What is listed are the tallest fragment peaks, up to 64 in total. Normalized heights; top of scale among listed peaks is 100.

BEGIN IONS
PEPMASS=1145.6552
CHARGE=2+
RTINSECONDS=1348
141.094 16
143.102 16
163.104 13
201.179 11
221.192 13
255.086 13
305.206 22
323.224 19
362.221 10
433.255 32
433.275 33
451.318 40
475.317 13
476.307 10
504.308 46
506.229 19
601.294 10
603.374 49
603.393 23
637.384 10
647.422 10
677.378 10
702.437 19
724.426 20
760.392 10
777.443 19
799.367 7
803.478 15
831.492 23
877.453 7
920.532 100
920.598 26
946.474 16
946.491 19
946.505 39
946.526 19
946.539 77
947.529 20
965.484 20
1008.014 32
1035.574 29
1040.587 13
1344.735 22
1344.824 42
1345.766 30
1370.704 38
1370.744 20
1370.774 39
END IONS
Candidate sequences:
  [iTRAQ8plex]-QAVVEDPVIDPVSGEK[iTRAQ8plex] (confident, 99%)
Formula: C87[13C]14H168N24[15N]2O33
Calculated monoisotopic mass: 2289.2678 Da
Backbone bonds with an ion: 11 of 15
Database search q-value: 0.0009
Stretches of unproven order: P7-I9, P11-V12, G14-E15
Peak identities:
y6 920.53
b3 603.37
b2 504.31
y1 451.32
b6 946.51
b1 433.28
y7 1035.57
b5 831.49
y4 724.43
b10 1370.74
b4 702.44
y3 637.38
a2 476.31

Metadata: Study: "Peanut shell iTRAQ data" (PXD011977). Organism: Arachis hypogaea. Sample conditions: run type: fraction series; material: shell; extract: high-pH reversed-phase peptide fraction; itraq channels: mixed treatment conditions. Enzymatic digestion was performed using trypsin. Tandem mass spectra were obtained on TripleTOF 5600.